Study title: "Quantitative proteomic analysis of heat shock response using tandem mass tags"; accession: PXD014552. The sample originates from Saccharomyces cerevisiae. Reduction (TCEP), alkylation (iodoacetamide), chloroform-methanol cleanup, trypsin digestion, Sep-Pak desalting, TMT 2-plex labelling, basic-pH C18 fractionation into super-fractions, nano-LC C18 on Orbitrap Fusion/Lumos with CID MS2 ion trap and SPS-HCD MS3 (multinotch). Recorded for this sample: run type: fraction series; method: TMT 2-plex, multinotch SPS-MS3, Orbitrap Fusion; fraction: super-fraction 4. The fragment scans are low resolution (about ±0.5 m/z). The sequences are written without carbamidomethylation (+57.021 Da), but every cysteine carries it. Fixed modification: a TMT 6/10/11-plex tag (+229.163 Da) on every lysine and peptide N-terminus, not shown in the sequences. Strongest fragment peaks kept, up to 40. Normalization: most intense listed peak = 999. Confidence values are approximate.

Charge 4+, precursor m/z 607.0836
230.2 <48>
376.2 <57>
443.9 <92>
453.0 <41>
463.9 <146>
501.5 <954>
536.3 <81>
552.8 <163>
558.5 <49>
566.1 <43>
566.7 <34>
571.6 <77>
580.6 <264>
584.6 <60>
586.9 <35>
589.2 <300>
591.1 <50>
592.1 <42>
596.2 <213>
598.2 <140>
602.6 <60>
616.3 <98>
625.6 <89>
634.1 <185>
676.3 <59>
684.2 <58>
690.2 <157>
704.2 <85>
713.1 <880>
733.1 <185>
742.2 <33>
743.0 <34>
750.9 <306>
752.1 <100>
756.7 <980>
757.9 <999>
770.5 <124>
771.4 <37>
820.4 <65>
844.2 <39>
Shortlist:
- GIKEDGTPGGERYACK: 0.99
Modified residues: only the fixed ones
Matched intensity: 48%
Protein's organism: Saccharomyces cerevisiae
Precursor neutral mass: 2424.305 Da
Order not shown by the fragments: G1-E4, G6-T7, P8-E11, Y13-A14
Ions assigned: b5^2 (501.5) | y11^2 (713.1) | b11^2 (750.9) | y3-18 (589.2) | b7^2 (580.6) | y9^2 (634.1) | b12^3 (552.8) | y5^2 (463.9) | y4 (770.5) | b4^2 (443.9) | y2 (536.3) | y1 (376.2) | y4 13C (771.4)